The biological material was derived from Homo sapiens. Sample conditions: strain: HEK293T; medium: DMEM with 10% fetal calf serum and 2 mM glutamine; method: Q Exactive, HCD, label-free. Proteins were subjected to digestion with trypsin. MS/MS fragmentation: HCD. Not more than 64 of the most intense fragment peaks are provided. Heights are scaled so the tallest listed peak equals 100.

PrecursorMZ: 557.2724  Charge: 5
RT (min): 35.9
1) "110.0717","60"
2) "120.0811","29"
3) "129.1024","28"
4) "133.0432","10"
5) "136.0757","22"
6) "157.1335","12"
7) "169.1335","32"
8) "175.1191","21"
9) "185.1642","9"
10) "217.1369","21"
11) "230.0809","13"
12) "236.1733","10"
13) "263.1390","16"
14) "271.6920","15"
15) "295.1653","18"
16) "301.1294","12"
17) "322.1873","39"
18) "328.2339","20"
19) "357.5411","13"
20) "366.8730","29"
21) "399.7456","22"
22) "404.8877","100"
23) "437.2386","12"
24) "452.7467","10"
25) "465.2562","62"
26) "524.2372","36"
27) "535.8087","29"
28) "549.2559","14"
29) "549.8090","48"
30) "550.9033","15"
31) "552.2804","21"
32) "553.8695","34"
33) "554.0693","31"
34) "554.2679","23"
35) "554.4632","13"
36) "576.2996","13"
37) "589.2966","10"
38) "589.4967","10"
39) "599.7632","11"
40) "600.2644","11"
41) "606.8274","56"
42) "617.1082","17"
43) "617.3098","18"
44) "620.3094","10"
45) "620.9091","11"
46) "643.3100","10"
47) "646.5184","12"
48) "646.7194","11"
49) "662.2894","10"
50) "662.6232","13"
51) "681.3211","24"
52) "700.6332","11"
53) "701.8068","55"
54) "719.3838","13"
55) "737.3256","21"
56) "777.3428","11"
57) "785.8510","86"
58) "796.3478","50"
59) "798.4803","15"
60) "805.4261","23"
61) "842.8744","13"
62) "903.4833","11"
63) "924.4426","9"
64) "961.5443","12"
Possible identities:
#1 RKLTALDYHNPAGFNC(cam)KDETEFR: confident
Mods: carbamidomethylation on C16
Formula: C121H184N36O38S
Bond coverage: 15 of 22
From protein: RNA transcription, translation and transport factor protein (RTRAF, Q9Y224)
Position in protein: 4-26
Neutral mass: 2781.326 Da
Ion assignments: 175.12 (y1); 322.19 (y2); 552.28 (y4); 681.32 (y5); 796.35 (y6); 924.44 (y7); 599.76 (y9²⁺); 701.81 (y11²⁺); 737.33 (y12²⁺); 785.85 (y13²⁺); 524.24 (y13³⁺); 842.87 (y14²⁺); 662.29 (y16³⁺); 700.63 (y17³⁺); 798.48 (b7); 399.75 (b7²⁺); 961.54 (b8); 549.81 (b9²⁺); 366.87 (b9³⁺); 606.83 (b10²⁺); 404.89 (b10³⁺); 437.24 (b11³⁺); 719.38 (b13²⁺); 620.31 (b16³⁺); 777.34 (y13-NH3²⁺); 553.87 (p-NH3⁵⁺); 301.13 (YH internal); 110.07 (H immonium); 120.08 (F immonium); 133.04 (C(cam) immonium); 136.08 (Y immonium); 554.07 (p-NH3⁵⁺ M+1); 554.27 (p-NH3⁵⁺ M+2); 554.46 (p-NH3⁵⁺ M+3); 600.26 (y9²⁺ M+1); 662.62 (y16³⁺ M+1)